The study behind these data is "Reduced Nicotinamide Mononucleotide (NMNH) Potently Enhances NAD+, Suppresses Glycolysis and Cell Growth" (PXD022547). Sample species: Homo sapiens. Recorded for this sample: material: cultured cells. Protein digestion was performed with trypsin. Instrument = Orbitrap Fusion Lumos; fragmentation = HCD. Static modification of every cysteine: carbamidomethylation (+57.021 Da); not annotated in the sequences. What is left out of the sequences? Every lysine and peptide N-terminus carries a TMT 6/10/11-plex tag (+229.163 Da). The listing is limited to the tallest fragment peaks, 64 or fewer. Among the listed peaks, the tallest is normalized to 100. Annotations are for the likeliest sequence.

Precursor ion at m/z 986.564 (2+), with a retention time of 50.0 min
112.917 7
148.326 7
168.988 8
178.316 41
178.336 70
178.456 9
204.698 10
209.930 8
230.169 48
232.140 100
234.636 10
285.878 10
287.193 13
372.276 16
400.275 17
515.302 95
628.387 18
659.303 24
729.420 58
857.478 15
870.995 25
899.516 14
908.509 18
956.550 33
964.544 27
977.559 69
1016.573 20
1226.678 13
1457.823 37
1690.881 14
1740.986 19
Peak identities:
y2 232.140
y7 659.303
y8 1016.573
y12 1457.823
b1 287.193
b2 400.275
b3 515.302
b4 628.387
b5 729.420
b6 857.478
b7 956.550
b13 1740.986
b13^2+ 870.995
b14^2+ 899.516
y10-17 1226.678
a2 372.276
precursor-18^2+ 977.559
whole tag 230.169
Ranked matches:
* GIDLTQVKGTGPDGR (confidence 0.99)
Modified residues: only the fixed ones | Matched intensity: 72% | Bonds covered: 10 of 14 | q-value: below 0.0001 | Protein match: Dihydrolipoyllysine-residue acetyltransferase component of pyruvate dehydrogenase complex, mitochondrial (DLAT, P10515) | Residues: 369-383 | Species: Homo sapiens | Order not fixed by the main ion series: G9-D13